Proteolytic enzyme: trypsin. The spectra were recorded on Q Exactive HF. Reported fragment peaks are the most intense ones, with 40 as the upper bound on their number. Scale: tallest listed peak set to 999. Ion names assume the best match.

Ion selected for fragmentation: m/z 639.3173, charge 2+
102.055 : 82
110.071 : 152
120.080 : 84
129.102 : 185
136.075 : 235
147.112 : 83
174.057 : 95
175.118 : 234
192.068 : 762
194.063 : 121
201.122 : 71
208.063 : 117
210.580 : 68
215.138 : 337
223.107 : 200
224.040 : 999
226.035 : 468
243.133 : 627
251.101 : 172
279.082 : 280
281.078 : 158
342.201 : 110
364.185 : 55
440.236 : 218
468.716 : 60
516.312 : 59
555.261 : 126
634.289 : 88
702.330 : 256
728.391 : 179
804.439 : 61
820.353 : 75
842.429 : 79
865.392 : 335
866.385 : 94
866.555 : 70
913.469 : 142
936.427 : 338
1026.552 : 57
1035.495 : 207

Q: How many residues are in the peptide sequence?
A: Number of residues: 10.

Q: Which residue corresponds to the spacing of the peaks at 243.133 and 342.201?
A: Gap of 99.068 observed, consistent with residue mass 99.068 for valine (V).

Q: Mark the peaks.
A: {"y1 +R": 175.118, "y3 +QH": 440.236, "y4 +D": 555.261, "y5 +F": 702.330, "y6 +Y": 865.392, "y7 +A": 936.427, "y7²⁺": 468.716, "y8 +V": 1035.495, "b2 +LE": 243.133, "b3 +V": 342.201, "a2": 215.138, "imm. E": 102.055, "imm. H": 110.071, "imm. F": 120.080, "imm. Y": 136.075}

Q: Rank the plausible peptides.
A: LEVAYFDQHR, firm